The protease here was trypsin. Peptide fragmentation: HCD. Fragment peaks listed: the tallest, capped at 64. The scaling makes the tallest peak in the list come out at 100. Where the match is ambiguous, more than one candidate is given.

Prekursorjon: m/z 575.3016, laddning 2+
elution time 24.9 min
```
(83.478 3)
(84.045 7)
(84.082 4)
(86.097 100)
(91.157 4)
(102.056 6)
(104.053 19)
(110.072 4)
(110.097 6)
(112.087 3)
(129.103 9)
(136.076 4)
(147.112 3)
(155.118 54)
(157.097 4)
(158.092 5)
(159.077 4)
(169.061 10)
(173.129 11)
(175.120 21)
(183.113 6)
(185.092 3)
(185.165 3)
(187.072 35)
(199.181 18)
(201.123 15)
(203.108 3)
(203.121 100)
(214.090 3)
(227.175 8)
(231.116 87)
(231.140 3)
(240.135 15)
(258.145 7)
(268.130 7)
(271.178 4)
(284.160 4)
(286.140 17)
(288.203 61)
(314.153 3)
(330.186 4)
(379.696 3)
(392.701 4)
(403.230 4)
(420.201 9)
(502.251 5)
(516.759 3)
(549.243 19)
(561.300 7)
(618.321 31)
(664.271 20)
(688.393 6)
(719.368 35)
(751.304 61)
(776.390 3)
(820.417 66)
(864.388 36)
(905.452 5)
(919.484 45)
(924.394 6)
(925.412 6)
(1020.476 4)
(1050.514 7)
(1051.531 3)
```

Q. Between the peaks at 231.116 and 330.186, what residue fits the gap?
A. Measured gap 99.070 versus residue mass 99.068: a match to valine (V).

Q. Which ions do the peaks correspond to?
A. 86.097 L/I immonium, 104.053 M immonium, 112.087 R-NH3 immonium, 158.092 y(1)-NH3, 159.077 internal-TG, 173.129 internal-VT-CO, 175.120 y(1), 183.113 internal-VT-H2O, 201.123 internal-VT, 203.121 a(2), 231.116 b(2), 271.178 y(2)-NH3, 288.203 y(2), 330.186 b(3), 403.230 y(3), 516.759 y(10)-H2O²⁺, 561.300 y(5), 618.321 y(6), 719.368 y(7), 820.417 y(8), 919.484 y(9)

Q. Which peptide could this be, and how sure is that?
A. VMVTTGGTDLR [0.99]
Looks chimeric with: EGVLSDENMR/2 at m/z 575.26, with 187.072 b(2), 286.140 b(3), 420.201 y(3), 549.243 y(4), 664.271 y(5), 751.304 y(6), 864.388 y(7), 1020.476 y(9)